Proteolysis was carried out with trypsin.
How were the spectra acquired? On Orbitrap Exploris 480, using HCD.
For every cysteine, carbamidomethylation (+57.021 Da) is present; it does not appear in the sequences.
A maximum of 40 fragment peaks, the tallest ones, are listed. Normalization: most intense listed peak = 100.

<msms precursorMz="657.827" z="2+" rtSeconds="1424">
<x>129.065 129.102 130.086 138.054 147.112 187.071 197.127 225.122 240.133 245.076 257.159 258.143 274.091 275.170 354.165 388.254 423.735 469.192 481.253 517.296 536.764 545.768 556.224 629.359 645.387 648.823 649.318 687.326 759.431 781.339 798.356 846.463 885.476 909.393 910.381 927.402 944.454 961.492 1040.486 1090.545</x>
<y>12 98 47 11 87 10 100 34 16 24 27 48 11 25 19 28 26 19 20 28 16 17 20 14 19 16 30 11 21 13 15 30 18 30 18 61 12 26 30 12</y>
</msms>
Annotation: 147.112: y1; 275.170: y2; 388.254: y3; 517.296: y4; 645.387: y5; 759.431: y6; 846.463: y7; 423.735: y7++; 961.492: y8; 481.253: y8++; 1090.545: y9; 545.768: y9++; 225.122: b2; 354.165: b3; 469.192: b4; 556.224: b5; 798.356: b7; 927.402: b8; 1040.486: b9; 129.102: y1-H2O; 130.086: y1-NH3; 257.159: y2-H2O; 258.143: y2-NH3; 944.454: y8-NH3; 536.764: y9-H2O++; 781.339: b7-NH3; 909.393: b8-H2O; 910.381: b8-NH3; 197.127: a2; 648.823: parent-H2O++; 649.318: parent-NH3++; 245.076: ED internal
Proposed peptide: (-17.03)-QIEDSNKELQK, probability 99%
PTMs: cyclisation to pyroglutamate on the N-terminus; Elemental formula: C55H91N15O22; Backbone bonds with an ion: 9 of 10; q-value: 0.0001; Observed mass: 1313.639 Da; Residues whose order the peaks leave open: Q1-I2